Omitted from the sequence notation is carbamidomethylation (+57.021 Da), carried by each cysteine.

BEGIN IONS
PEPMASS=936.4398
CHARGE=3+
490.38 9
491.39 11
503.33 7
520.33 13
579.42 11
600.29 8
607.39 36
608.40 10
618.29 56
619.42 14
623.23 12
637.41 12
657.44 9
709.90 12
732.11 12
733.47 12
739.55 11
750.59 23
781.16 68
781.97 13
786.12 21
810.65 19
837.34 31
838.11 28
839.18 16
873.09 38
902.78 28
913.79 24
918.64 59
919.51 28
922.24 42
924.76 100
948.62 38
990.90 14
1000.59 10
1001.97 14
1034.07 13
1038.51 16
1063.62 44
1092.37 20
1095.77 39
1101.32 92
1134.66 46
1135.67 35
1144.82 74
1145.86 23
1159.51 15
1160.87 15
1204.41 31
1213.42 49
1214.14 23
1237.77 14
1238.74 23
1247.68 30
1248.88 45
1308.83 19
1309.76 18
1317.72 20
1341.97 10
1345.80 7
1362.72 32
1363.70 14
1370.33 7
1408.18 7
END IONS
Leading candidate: (+27.99)-IGIAHSPAWFEAHDLADSQDGASIDR
Confidence: favoured
Alternatives: n/a
Peaks accounted for: 490.38 is y(4); 503.33 is b(5)-NH3; 520.33 is b(5); 579.42 is a(6); 600.29 is y(6)-H2O; 607.39 is b(6); 608.40 is b(6) isotope; 618.29 is y(6); 733.47 is y(7); 750.59 is y(14)²⁺; 781.16 is b(14)²⁺; 786.12 is y(15)²⁺; 837.34 is b(15)²⁺; 873.09 is b(16)²⁺; 948.62 is y(9); 1063.62 is y(10); 1095.77 is b(20)²⁺; 1101.32 is y(20)²⁺; 1134.66 is y(11); 1135.67 is y(11) isotope; 1144.82 is y(21)²⁺; 1159.51 is b(22)²⁺; 1213.42 is y(22)²⁺; 1237.77 is b(11); 1247.68 is y(12); 1248.88 is y(23)²⁺; 1345.80 is y(13)-NH3; 1362.72 is y(13); 1363.70 is y(13) isotope

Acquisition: The biological source of the sample is Arabidopsis thaliana. Protease for the digest: trypsin. The mass spectrometer used for acquisition was LTQ Orbitrap Velos. Fragment m/z values are accurate only to about 0.5.